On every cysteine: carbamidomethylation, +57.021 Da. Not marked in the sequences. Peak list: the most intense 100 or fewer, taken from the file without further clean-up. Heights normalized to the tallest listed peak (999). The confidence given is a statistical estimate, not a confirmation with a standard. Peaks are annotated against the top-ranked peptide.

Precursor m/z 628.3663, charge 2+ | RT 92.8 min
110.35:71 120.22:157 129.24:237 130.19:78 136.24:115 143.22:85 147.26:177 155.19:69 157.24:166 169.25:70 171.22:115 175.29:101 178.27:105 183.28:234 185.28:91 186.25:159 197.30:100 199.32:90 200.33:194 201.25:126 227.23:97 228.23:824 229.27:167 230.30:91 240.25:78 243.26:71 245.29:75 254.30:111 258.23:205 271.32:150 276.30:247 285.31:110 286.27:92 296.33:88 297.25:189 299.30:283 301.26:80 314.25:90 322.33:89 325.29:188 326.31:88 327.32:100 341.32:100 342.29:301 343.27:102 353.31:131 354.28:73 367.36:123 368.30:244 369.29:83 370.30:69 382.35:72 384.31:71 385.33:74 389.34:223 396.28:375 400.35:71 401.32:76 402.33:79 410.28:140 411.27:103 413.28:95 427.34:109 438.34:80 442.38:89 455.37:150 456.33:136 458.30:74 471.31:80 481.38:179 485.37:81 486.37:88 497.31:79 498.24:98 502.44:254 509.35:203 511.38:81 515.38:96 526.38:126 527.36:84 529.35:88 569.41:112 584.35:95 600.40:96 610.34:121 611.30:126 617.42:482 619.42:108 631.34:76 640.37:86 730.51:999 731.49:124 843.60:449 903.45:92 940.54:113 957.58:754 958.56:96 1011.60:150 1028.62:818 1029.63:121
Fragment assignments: y1 +K = 147.26, y2 +E = 276.30, y3 +I = 389.34, y4 +L = 502.44, y5 +D = 617.42, y6 +L = 730.51, y7 +L = 843.60, y8 +N = 957.58, y9 +A = 1028.62, b3 +AGV = 228.23, b4 +A = 299.30, b5 +N = 413.28, b6 +L = 526.38, y2-H2O = 258.23, y4-NH3 = 485.37, y5-NH3 = 600.40, b5-NH3 = 396.28, b6-NH3 = 509.35, a3 = 200.33, a4 = 271.32, a5 = 385.33, b2 or y1-H2O = 129.24, parent-H2O^2 = 619.42, y6+i = 731.49, y8+i = 958.56, y9+i = 1029.63
Top candidate: AGVANLLDLIEK (secure)
Modified residues: none
Formula: C56H98N14O18
Calculated monoisotopic mass: 1254.7184 Da
Explained intensity: 49%
Bond coverage: 9 of 11
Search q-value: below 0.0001
Observed mass: 1254.718 Da

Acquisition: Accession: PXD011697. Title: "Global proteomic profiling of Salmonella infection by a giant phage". Experimental condition: organism: Salmonella enterica serovar Typhimurium; material: cells; medium: M9CA medium with glucose. The digesting enzyme was trypsin. Recorded on Orbitrap Fusion Lumos. Low-resolution MS/MS; allow 0.5 m/z on fragment masses.